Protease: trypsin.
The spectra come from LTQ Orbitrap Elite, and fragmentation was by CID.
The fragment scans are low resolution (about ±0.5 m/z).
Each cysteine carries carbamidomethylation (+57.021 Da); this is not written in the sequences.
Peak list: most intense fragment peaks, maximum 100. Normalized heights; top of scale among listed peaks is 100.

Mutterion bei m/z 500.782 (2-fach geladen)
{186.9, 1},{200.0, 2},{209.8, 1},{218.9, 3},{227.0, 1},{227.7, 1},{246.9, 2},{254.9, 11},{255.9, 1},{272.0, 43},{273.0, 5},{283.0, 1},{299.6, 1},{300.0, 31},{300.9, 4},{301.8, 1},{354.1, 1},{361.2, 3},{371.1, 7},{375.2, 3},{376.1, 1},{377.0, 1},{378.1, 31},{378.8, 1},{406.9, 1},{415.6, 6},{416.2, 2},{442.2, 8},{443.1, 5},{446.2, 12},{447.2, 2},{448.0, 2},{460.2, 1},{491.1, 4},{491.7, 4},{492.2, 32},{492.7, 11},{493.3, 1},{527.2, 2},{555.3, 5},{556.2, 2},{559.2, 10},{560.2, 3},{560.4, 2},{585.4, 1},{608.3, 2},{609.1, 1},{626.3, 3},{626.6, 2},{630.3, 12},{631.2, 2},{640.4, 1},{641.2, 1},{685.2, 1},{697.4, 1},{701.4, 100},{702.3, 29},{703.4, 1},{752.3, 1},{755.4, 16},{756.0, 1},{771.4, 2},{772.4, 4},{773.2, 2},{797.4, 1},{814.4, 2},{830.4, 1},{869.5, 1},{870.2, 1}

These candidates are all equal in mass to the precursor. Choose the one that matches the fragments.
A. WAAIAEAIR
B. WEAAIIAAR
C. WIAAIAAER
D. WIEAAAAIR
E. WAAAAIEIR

Option C, WIAAIAAER. For the b and y ions, the match counts are 3 for A, 4 for B, 12 for C, 3 for D and 2 for E.

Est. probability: 99%
Identified fragments:
| m/z | ion |
|---|---|
| 375.2 | y3 |
| 446.2 | y4 |
| 559.2 | y5 |
| 630.3 | y6 |
| 701.4 | y7 |
| 300.0 | b2 |
| 371.1 | b3 |
| 442.2 | b4 |
| 555.3 | b5 |
| 626.3 | b6 |
| 608.3 | b6-H2O |
| 272.0 | a2 |
| 491.7 | parent-H2O 2+ |
| 492.7 | parent-NH3 2+ |
| 376.1 | y3 M+1 |
| 447.2 | y4 M+1 |
| 556.2 | b5 M+1 |
| 560.2 | y5 M+1 |
| 631.2 | y6 M+1 |
| 702.3 | y7 M+1 |